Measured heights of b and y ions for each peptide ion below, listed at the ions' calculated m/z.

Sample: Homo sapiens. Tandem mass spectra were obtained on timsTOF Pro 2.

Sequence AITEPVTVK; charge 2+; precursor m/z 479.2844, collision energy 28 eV
286.176;257 b3
347.229;250 y3
446.297;169 y4
543.350;1000 y5
672.393;351 y6
712.388;68 b7
773.440;898 y7

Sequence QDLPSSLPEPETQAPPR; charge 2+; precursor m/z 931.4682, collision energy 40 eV
244.093;629 b2
357.177;1000 b3
369.224;403 y3
440.262;427 y4
541.262;314 b5
568.320;323 y5
628.294;298 b6
669.368;81 y6
741.378;524 b7
838.430;444 b8
895.463;339 y8
967.473;242 b9
1024.506;218 y9
1121.559;500 y10
1193.568;81 b11
1505.759;105 y14

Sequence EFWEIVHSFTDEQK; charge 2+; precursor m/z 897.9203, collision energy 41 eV
404.214;762 y3
463.198;500 b3
519.241;500 y4
592.240;1000 b4
620.289;667 y5
705.324;571 b5
767.357;262 y6
804.393;238 b6
854.389;952 y7
941.452;619 b7
991.448;571 y8
1090.516;310 y9

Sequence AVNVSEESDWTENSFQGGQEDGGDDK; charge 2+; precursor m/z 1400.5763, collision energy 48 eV
262.140;681 y2
285.156;792 b3
384.224;653 b4
434.188;333 y4
471.256;292 b5
491.210;1000 y5
600.299;292 b6
606.237;903 y6
729.341;458 b7
735.279;472 y7
816.373;306 b8
931.400;514 b9
977.381;528 y10
1105.439;389 y11
1453.583;139 y14
1683.673;306 y16

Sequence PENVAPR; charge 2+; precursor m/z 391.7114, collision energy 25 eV
227.103;236 b2
272.172;251 y2
341.146;169 b3
343.209;359 y3
440.214;89 b4
442.277;595 y4
556.320;871 y5
685.363;1000 y6

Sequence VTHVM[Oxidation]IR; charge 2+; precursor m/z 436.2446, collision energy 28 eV
288.203;621 y2
338.182;516 b3
435.238;737 y3
437.251;610 b4
534.307;1000 y4
584.286;274 b5
671.366;642 y5
772.413;211 y6

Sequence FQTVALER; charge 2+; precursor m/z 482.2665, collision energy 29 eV
276.134;260 b2
304.162;287 y2
377.182;420 b3
417.246;149 y3
488.283;315 y4
547.287;160 b5
587.351;254 y5
688.399;1000 y6
816.457;304 y7

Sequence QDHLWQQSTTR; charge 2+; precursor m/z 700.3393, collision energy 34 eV
381.152;1000 b3
464.246;894 y4
494.236;936 b4
592.305;489 y5
720.363;851 y6
808.374;575 b6
906.443;638 y7
1019.527;787 y8

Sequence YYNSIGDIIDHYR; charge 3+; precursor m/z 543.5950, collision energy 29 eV
238.124;406 y3^2
327.134;303 b2
338.182;67 y2
352.180;321 y5^2
441.177;279 b3
466.235;376 y7^2
475.241;321 y3
494.746;285 y8^2
528.209;158 b4
551.288;388 y9^2
590.268;1000 y4
594.804;655 y10^2
651.826;442 y11^2
703.352;303 y5
733.357;533 y12^2
813.341;249 b7
816.436;333 y6
931.463;176 y7
988.485;382 y8
1101.569;200 y9
1188.601;158 y10

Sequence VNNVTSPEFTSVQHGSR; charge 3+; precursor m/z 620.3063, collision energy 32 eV
214.119;1000 b2
319.172;344 y3
328.162;767 b3
427.230;133 b4
456.231;122 y4
528.278;867 b5
584.290;122 y5
622.805;278 y11^2
666.321;878 y12^2
683.358;167 y6
716.844;500 y13^2
770.390;578 y7
871.438;267 y8
1018.506;111 y9
1331.634;133 y12

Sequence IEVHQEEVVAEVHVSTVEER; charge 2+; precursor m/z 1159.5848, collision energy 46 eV
433.204;349 y3
720.352;1000 y6
736.362;381 b6
865.405;317 b7
956.480;333 y8
964.473;651 b8
1354.696;238 y12

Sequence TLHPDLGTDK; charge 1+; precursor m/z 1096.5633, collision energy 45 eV
533.293;227 y5
677.362;568 b6
734.383;545 b7
745.373;864 y7
835.431;1000 b8